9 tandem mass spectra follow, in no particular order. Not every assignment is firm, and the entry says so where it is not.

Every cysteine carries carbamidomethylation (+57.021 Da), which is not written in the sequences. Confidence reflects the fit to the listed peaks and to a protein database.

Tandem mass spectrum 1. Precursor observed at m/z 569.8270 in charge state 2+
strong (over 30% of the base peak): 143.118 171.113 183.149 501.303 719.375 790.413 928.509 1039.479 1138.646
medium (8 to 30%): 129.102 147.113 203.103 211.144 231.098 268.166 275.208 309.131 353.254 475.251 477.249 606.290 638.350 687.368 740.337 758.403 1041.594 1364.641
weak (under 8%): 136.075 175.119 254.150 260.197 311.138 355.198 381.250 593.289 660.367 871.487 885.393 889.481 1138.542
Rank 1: PLGLAADPEKK
Confidence in the match: 99%
Explained intensity: 53%
Marked peaks:
1138.646 → precursor
928.509 → y9
183.149 → a2
501.303 → y4
1041.594 → y10
758.403 → y7
211.144 → b2
129.102 → y1-H2O
638.350 → b7
268.166 → b3
147.113 → y1
687.368 → y6
275.208 → y2
353.254 → a4
381.250 → b4
871.487 → y8
355.198 → PEK internal

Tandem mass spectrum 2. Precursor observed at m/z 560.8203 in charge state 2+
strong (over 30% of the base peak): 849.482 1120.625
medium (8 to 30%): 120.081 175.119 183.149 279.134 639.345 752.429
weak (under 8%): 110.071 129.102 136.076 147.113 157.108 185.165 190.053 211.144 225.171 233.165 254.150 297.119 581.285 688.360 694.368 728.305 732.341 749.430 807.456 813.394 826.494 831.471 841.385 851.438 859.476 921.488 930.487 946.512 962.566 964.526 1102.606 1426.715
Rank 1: GTIPLSTYLR
Confidence in the match: 90%
Explained intensity: 37%
Marked peaks:
849.482 → y7
639.345 → y5
175.119 → y1
752.429 → y6
254.150 → b3-H2O
136.076 → immonium Y
831.471 → y7-H2O
962.566 → y8
157.108 → y1-H2O

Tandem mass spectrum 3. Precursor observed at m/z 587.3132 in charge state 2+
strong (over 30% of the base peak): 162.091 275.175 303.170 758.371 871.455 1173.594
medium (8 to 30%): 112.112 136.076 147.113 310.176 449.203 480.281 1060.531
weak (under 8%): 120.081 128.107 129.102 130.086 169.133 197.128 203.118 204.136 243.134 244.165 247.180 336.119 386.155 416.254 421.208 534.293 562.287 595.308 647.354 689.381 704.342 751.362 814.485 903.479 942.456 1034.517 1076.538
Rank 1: (+26.02)-IYIYDGLYK
Confidence in the match: 70%
Marked peaks:
275.175 → a2
871.455 → y7
303.170 → b2
758.371 → y6
310.176 → y2
480.281 → y4
136.076 → immonium Y
147.113 → y1
112.112 → a1
449.203 → IYDG internal
595.308 → y5
416.254 → b3
129.102 → y1-H2O
1034.517 → y8
751.362 → b6
130.086 → y1-NH3
336.119 → YDG internal

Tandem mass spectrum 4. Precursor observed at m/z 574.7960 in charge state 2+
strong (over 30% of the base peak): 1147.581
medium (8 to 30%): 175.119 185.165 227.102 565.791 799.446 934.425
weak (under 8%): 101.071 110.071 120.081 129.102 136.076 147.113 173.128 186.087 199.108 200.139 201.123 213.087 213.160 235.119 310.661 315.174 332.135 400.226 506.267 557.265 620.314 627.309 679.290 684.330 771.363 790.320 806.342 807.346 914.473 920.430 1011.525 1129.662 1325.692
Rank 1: IVYSGPPEER with an M+2 precursor
Confidence in the match: 99%
Explained intensity: 20%
Marked peaks:
934.425 → y8
175.119 → y1
185.165 → a2
771.363 → y7
136.076 → immonium Y
684.330 → y6
213.160 → b2
627.309 → y5

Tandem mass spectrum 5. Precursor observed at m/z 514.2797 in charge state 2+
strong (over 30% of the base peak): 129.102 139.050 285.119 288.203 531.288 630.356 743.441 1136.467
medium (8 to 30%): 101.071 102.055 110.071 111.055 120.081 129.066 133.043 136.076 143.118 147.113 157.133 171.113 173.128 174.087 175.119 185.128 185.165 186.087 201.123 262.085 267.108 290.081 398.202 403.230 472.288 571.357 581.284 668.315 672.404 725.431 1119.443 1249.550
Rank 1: (+42.01)-GGQIVQDIR
Confidence in the match: 75%
Marked peaks:
630.356 → y5
743.441 → y6
288.203 → y2
285.119 → b3
531.288 → y4
139.050 → b2-H2O
175.119 → y1
267.108 → b3-H2O
101.071 → immonium Q
186.087 → GQ internal
403.230 → y3
398.202 → b4
725.431 → y6-H2O
129.066 → a2

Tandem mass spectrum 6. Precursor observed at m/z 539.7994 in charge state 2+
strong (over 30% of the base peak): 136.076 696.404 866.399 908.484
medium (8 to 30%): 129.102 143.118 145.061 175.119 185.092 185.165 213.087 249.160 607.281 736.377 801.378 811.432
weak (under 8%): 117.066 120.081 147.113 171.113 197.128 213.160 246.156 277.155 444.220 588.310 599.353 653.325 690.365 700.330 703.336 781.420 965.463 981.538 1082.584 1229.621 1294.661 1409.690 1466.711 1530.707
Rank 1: GLPDPGGPQLK
Confidence in the match: 99%
Explained intensity: 38%
Marked peaks:
696.404 → y7
908.484 → y9
143.118 → a2
811.432 → y8
129.102 → y1-H2O
147.113 → y1
171.113 → b2
599.353 → y6

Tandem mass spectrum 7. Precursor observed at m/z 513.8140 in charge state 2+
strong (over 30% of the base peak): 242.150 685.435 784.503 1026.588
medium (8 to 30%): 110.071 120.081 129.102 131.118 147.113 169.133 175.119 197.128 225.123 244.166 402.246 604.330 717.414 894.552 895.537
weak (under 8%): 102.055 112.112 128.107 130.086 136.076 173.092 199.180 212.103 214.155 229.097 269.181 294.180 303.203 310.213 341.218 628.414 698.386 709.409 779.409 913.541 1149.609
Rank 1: (+26.02)-LGLIDAALSK
Confidence in the match: 25%
Marked peaks:
197.128 → b2
129.102 → y1-H2O
717.414 → y7
169.133 → a2
604.330 → y6
147.113 → y1
310.213 → b3
130.086 → y1-NH3
112.112 → a1

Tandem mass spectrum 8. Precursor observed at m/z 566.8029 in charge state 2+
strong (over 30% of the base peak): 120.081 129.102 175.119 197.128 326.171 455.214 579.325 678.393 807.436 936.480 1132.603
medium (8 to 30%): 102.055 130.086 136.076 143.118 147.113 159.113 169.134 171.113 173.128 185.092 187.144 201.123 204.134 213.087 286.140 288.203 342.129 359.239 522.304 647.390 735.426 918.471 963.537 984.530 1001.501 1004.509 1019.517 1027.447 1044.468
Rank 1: (+26.02)-LGEEVGYAIR
Confidence in the match: 80%
Marked peaks:
579.325 → y5
1132.603 → precursor
678.393 → y6
807.436 → y7
197.128 → b2
455.214 → b4
326.171 → b3
175.119 → y1
936.480 → y8
169.134 → a2
136.076 → immonium Y
286.140 → EVG internal
102.055 → immonium E
288.203 → y2
359.239 → y3
522.304 → y4
918.471 → y8-H2O

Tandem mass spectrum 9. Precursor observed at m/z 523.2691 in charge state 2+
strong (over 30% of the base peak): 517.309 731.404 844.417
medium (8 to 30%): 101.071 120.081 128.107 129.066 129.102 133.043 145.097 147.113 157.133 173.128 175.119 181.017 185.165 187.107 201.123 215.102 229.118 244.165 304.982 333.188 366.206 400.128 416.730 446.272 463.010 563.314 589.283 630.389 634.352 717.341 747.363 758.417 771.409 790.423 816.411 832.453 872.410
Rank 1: VEVQGGWNR with an M+1 precursor
Confidence in the match: 70%
Marked peaks:
816.411 → y7
229.118 → b2
201.123 → a2
589.283 → y5
175.119 → y1
717.341 → y6
101.071 → immonium Q

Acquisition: Organism(s): Nicotiana benthamiana. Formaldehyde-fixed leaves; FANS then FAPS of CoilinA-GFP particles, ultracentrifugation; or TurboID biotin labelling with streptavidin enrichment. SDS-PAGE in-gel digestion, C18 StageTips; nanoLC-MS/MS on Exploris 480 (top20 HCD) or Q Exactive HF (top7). Digestion protease: trypsin. Note that fragments of known charge are reported as if singly charged.